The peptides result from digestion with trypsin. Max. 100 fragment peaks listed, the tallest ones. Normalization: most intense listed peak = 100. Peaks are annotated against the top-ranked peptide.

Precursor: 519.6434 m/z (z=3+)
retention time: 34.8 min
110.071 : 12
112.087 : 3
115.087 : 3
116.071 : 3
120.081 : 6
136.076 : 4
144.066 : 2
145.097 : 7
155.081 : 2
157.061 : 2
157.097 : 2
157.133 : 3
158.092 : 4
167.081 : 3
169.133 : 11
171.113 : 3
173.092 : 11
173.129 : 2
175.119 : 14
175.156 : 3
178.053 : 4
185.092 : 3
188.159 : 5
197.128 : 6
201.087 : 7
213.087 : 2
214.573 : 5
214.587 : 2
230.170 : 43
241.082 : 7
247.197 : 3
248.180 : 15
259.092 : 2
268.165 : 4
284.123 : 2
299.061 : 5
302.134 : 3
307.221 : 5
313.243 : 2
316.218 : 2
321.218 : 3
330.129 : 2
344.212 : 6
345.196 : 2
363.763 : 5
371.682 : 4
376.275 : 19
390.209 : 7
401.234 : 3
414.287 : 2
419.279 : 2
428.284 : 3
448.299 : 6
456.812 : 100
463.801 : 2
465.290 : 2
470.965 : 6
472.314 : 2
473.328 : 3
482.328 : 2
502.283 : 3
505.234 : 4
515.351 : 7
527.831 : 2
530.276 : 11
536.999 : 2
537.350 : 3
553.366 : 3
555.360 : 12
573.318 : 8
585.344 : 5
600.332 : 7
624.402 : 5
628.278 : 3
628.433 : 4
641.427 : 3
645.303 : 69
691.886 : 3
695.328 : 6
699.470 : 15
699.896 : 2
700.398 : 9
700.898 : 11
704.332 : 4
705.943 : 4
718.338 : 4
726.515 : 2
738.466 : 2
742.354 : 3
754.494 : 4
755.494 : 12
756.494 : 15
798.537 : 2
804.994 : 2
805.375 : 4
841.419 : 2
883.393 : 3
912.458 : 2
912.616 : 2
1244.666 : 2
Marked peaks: 376.275 is y_1+, 912.616 is y_6+, 456.812 is y_6++, 344.212 is b_1+, 401.234 is b_2+, 530.276 is b_3+, 645.303 is b_4+, 742.354 is b_5+, 841.419 is b_6+, 912.458 is b_7+, 515.351 is y_2-NH3+, 628.433 is y_3-NH3+, 699.470 is y_4-NH3+, 798.537 is y_5-NH3+, 448.299 is y_6-NH3++, 628.278 is b_4-NH3+, 316.218 is a_1+, 502.283 is a_3+, 268.165 is int PVA, 537.350 is int PVAIR, 112.087 is Imm-R-NH3, 230.170 is whole tag
Ranking:
#1 (+229.16)-NGEDPVAIRK(+229.16), 99%
Modified residues: a TMT 6/10/11-plex tag on the N-terminus and a TMT 6/10/11-plex tag on K10; Elemental formula: C62[13C]8H119N17[15N]2O20; Theoretical neutral mass: 1555.9088 Da; Precursor error: -0.3 ppm; Share of listed intensity explained: 46%; Bond coverage: 8 of 9; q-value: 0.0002; Observed mass: 1555.908 Da; Residues whose order the peaks leave open: I8-R9